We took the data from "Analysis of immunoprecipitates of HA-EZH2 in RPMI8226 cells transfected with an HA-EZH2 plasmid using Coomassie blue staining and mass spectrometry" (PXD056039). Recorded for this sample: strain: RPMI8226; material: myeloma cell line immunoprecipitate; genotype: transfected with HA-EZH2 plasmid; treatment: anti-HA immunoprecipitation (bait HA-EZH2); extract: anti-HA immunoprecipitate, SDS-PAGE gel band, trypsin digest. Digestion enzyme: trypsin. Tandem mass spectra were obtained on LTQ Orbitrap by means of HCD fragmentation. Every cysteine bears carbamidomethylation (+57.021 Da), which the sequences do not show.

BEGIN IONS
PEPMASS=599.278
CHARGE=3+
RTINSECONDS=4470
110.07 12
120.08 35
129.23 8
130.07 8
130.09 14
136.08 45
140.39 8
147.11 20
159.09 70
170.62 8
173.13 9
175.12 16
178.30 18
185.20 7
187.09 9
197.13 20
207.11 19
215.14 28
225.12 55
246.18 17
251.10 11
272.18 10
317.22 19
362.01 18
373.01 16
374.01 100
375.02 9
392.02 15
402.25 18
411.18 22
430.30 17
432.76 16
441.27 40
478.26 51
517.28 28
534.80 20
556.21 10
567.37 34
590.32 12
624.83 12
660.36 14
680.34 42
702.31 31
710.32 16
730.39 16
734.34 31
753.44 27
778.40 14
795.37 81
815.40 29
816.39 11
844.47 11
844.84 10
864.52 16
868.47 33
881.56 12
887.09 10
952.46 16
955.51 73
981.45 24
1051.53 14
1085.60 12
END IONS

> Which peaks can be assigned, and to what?
175.12 (y1+), 402.25 (y3+), 517.28 (y4+), 680.34 (y5+), 795.37 (y6+), 981.45 (y7+), 411.18 (b3+), 702.31 (b5+), 815.40 (b6+), 110.07 (immonium H), 136.08 (immonium Y), 159.09 (immonium W)

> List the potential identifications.
SWHYQLWDYDQVR - secure, 99%